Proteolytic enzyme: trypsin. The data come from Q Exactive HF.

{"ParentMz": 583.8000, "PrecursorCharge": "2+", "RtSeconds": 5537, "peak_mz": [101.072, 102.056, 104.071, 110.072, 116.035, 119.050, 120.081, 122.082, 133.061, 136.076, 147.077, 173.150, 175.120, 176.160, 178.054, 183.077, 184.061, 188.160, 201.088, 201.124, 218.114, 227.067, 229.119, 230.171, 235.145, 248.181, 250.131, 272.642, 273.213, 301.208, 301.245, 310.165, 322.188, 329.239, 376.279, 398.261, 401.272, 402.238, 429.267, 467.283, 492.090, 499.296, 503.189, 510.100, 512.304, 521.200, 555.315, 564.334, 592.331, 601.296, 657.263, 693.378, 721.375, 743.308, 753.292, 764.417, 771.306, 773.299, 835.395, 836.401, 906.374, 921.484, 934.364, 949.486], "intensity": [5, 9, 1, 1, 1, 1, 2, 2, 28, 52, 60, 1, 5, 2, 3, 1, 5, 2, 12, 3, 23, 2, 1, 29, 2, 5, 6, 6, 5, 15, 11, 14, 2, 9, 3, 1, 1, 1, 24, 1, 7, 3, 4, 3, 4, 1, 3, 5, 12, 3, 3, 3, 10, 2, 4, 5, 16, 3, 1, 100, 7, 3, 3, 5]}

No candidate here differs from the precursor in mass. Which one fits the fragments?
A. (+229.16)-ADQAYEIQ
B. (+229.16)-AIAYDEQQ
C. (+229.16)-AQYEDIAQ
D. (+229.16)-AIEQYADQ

The answer is C. Matched fragment ions of the b and y series: 2 for A, 3 for B, 8 for C and 3 for D.

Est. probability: 0.99
What each peak is:
101.07: imm(Q)
102.06: imm(E)
136.08: imm(Y)
147.08: y1
201.09: y2-17
201.12: int(DI-28)
218.11: y2
229.12: int(DI)
230.17: whole tag
273.21: a1
301.21: b1
401.27: a2
429.27: b2
564.33: a3
592.33: b3
693.38: a4
721.38: b4
836.40: b5
921.48: a6
949.49: b6